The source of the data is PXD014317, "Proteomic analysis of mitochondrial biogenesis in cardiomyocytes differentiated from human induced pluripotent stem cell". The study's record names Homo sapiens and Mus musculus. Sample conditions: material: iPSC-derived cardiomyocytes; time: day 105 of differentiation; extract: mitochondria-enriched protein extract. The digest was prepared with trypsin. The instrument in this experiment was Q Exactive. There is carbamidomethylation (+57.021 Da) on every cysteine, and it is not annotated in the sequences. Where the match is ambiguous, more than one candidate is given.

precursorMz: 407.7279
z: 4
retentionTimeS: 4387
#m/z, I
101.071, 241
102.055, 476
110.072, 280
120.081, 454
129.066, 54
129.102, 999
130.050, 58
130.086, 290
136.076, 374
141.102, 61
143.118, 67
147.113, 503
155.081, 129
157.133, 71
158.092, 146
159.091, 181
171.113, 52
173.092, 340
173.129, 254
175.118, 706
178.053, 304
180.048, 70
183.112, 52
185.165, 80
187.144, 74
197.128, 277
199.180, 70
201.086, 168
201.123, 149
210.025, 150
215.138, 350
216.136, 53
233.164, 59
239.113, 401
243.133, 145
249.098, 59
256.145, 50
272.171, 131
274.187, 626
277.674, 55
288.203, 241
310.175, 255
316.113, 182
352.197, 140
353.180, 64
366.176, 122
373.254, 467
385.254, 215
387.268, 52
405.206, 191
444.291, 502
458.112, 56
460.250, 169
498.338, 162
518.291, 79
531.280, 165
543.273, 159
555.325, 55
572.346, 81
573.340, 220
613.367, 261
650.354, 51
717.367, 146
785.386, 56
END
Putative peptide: THINYGVKGDVAVVR (confidence 0.99)
Mods: none; Precursor mass error: -1.0 ppm; Explained intensity: 29%; Bonds covered: 8 of 14; Species: Homo sapiens; Measured neutral mass: 1626.882 Da; Order taken from the database: T1-H2, N4-V7, K8-D10
Peaks accounted for:
* 110.07 = immonium H
* 136.08 = immonium Y
* 158.09 = y1-17
* 175.12 = y1
* 239.11 = b2
* 274.19 = y2
* 352.20 = b3
* 373.25 = y3
* 444.29 = y4
* 543.27 = b10^2
* 785.39 = b7